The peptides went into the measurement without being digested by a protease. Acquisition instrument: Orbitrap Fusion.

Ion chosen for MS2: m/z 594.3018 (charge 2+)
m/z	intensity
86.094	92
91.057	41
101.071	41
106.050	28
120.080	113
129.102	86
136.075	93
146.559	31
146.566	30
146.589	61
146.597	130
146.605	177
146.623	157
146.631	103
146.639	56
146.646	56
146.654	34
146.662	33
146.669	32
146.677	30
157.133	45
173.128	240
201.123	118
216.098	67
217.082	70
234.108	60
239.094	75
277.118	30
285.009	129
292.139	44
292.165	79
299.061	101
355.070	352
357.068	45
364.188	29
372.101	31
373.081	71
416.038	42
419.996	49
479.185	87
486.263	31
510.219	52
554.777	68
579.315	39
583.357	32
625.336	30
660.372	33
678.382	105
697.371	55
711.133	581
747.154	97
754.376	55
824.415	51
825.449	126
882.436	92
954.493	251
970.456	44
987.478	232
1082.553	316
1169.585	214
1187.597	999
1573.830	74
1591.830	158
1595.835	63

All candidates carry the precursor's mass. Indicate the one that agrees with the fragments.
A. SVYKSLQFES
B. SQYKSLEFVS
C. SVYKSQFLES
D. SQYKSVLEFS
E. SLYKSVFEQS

E
Totals of matched b and y ions: 4 for A, 3 for B, 2 for C, 3 for D and 12 for E.

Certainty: 99%
What each peak is:
106.050 → y1+
234.108 → y2+
510.219 → y4+
824.415 → y7+
987.478 → y8+
201.123 → b2+
364.188 → b3+
579.315 → b5+
678.382 → b6+
825.449 → b7+
954.493 → b8+
1082.553 → b9+
216.098 → y2-H2O+
217.082 → y2-NH3+
970.456 → y8-NH3+
660.372 → b6-H2O+
173.128 → a2+
1187.597 → precursor+
86.094 → immonium L/I
101.071 → immonium Q
120.080 → immonium F
136.075 → immonium Y